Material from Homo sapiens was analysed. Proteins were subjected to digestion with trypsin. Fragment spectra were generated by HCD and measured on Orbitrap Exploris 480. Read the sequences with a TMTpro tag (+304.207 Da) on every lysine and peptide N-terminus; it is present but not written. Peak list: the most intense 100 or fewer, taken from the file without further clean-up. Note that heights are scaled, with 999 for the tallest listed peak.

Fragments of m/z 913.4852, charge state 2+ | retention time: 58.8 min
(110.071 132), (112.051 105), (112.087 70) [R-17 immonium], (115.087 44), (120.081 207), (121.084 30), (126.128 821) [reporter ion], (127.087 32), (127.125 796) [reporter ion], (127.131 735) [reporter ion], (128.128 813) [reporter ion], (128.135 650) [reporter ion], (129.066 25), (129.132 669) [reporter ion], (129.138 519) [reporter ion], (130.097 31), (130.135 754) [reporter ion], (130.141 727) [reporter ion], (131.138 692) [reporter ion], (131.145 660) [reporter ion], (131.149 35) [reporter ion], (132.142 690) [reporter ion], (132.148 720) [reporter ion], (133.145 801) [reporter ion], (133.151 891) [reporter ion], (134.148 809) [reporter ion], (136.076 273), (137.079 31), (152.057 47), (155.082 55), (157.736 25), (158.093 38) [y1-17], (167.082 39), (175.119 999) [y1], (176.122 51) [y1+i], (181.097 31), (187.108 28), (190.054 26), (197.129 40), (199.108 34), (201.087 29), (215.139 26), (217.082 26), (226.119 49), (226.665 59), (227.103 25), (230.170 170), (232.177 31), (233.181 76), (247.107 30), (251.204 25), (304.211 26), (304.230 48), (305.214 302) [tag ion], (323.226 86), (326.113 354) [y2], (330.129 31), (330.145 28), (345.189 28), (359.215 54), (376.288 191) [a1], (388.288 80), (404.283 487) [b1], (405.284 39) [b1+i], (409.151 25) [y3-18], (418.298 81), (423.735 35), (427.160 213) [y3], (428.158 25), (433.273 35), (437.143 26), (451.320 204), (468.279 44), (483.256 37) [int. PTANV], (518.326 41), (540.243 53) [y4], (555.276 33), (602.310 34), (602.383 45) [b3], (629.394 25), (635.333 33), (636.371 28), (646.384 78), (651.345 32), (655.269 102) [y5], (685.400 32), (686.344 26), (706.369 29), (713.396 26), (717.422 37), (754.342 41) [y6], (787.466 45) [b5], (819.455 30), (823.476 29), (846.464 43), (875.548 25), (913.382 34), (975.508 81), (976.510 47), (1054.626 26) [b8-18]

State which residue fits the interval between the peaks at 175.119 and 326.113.
The two peaks differ by 150.994; this matches cysteine (C) with trioxidation, residue mass 150.994.

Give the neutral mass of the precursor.
The m/z less the proton mass (1.00728), all multiplied by 2, is 1824.956 Da.

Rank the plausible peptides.
1. VPTANVSVVDLTC(+47.98)R (prob. 90%)

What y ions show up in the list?
y1, y2, y3, y4, y5 and y6.

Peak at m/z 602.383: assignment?
The m/z 602.383 peak is b3, meaning the first 3 residues (VPT), charge 1+.

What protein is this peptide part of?
Glyceraldehyde-3-phosphate dehydrogenase (GAPDH, P04406), residues 235 to 248.

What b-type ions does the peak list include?
b1, b3 and b5.